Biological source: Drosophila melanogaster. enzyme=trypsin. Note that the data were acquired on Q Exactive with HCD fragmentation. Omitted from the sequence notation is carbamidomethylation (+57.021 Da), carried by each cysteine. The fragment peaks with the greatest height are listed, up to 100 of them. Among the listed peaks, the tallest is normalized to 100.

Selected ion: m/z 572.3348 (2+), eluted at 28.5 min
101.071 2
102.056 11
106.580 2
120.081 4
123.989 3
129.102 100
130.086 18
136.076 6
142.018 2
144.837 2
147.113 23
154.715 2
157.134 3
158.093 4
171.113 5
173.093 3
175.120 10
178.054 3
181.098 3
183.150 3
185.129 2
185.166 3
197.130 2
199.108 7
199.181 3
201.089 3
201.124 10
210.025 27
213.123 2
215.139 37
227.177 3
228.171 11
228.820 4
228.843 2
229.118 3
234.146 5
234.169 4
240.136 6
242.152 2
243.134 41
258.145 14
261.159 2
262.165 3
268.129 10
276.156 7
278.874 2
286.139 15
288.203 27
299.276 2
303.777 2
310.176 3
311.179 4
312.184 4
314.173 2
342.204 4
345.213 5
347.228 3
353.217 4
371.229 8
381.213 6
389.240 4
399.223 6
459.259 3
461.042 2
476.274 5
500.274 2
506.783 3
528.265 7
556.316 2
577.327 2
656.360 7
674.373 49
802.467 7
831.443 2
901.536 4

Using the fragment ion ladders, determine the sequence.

The precursor at m/z 572.3348 with charge 2+ has a neutral mass of 1142.655 Da.

Starting from water plus a proton (19.018), the y series reads from the C-terminus:
y1 147.113: +128.095 = K
y2 276.156: +129.043 = E
y3 389.240: +113.084 = L/I
y4 476.274: +87.034 = S
y6 674.373: +198.099 = perhaps P + T (order unknown)
y7 802.467: +128.094 = K
y8 901.536: +99.069 = V
From the last y ion up to MH+: 242.13 = perhaps E + L/I, or K + N (order unknown)

b series, N-terminal residue first, counted from a proton (1.007):
b2 243.134: +242.127 = perhaps E + L/I, or K + N (order unknown)
b3 342.204: +99.070 = V

These steps get as far as (242.127 Da)VK(198.099 Da)SLEK, leaving the gaps open. I and L are not distinguished.

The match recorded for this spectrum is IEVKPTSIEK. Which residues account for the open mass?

IE accounts for the 242.127 gap (calc. 242.127).
PT accounts for the 198.099 gap (calc. 198.100).
The peptide's calculated mass is 1142.655 Da.

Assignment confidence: confident, 99%
Fragment assignments:
| m/z | ion |
|---|---|
| 102.056 | imm. E |
| 129.102 | y1-H2O |
| 130.086 | y1-NH3 |
| 147.113 | y1 |
| 215.139 | a2 |
| 243.134 | b2 |
| 258.145 | y2-H2O |
| 268.129 | int. PTS-H2O |
| 276.156 | y2 |
| 286.139 | int. PTS |
| 342.204 | b3 |
| 371.229 | y3-H2O |
| 389.240 | y3 |
| 399.223 | int. PTSI |
| 476.274 | y4 |
| 506.783 | y9-H2O^2 |
| 528.265 | int. PTSIE |
| 656.360 | y6-H2O |
| 674.373 | y6 |
| 802.467 | y7 |
| 901.536 | y8 |